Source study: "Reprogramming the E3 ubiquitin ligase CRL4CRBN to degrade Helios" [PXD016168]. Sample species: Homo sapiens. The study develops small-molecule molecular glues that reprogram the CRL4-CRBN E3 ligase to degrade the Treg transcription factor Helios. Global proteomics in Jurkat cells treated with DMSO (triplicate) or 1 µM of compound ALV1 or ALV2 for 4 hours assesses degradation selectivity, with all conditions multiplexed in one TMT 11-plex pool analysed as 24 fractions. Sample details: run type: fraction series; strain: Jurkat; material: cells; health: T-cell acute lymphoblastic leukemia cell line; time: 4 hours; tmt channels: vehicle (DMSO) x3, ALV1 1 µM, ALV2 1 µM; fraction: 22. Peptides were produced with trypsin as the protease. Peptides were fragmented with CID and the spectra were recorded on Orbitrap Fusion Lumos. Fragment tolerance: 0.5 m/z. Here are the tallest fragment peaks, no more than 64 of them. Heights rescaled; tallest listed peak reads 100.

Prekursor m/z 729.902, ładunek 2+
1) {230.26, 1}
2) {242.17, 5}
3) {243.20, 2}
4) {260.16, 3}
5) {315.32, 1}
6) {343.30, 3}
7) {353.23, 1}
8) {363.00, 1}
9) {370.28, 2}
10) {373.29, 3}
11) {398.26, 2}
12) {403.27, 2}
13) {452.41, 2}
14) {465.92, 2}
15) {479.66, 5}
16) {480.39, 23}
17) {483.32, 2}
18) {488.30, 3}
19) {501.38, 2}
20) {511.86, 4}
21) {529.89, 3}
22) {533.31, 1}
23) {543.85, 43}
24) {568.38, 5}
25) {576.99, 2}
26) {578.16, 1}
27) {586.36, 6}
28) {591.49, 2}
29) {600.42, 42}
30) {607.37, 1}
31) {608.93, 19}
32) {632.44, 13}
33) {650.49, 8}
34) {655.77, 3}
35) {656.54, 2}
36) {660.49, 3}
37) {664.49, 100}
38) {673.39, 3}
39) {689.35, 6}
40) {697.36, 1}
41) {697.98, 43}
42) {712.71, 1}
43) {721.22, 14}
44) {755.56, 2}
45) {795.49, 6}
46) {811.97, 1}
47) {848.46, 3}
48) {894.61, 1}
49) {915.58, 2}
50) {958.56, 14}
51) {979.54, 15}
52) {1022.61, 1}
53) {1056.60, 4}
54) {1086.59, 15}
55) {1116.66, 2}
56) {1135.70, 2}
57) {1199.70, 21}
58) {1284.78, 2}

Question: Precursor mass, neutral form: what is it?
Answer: Result 1457.789 Da; calc: (m/z − 1.00728) × 2.

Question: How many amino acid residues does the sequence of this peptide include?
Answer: It contains 10 residues.

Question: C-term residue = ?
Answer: Leucine or isoleucine, i.e. L/I.

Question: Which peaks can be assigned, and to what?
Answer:
664.49 y5
543.85 b7^2
600.42 b8^2
480.39 b2
1199.70 b8
979.54 y8
1086.59 b7
958.56 b6
721.22 prec-18^2
795.49 b5
242.17 y2-18
260.16 y2
343.30 b1
373.29 y3
501.38 y4
452.41 a2

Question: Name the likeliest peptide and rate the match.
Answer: [+229.1629]-IHPM[+15.9949]AYQLQL, probability 99%